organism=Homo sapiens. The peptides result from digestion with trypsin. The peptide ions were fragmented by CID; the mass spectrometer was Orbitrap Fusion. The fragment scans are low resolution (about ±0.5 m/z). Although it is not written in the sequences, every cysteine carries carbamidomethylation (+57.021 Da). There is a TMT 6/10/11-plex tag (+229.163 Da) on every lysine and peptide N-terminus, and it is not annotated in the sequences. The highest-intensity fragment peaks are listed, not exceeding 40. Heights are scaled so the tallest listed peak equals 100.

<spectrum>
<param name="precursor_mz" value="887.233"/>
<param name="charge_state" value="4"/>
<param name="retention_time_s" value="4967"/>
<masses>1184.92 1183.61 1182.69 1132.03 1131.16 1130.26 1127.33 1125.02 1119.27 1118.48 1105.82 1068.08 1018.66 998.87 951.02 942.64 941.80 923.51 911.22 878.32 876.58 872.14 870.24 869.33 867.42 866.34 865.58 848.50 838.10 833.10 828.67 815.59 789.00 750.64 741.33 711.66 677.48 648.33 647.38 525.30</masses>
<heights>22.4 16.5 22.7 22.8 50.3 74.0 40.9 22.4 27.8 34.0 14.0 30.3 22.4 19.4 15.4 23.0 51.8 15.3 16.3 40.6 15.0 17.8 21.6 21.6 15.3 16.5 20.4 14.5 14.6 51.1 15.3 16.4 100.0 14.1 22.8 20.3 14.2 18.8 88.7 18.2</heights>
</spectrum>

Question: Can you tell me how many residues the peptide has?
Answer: Residue count: 23.

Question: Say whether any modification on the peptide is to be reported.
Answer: No reportable modification.

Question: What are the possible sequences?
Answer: {"DLKPHEDQQDINKDTSESTTTVK": "99%"}

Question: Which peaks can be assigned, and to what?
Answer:
- 789.00: b14+++
- 647.38: b7++
- 941.80: y13++
- 833.10: b10++ or y18+++
- 1127.33: y16++
- 1068.08: y22+++
- 1182.69: y9
- 1184.92: y17++
- 1125.02: b13++
- 865.58: y6
- 711.66: b8++
- 525.30: b5++
- 1183.61: y9 isotope
- 815.59: b3
- 848.50: y6-NH3
- 677.48: y4
- 750.64: b13+++

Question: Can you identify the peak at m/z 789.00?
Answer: Assignment for m/z 789.00: b14+++, i.e. the first 14 residues (DLKPHEDQQDINKD), charge 3+.

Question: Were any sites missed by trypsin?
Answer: Yes, 1: after K13.

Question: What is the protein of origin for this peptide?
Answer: Isoform 9 of Erbin (ERBIN, Q96RT1-9), residues 517 to 539.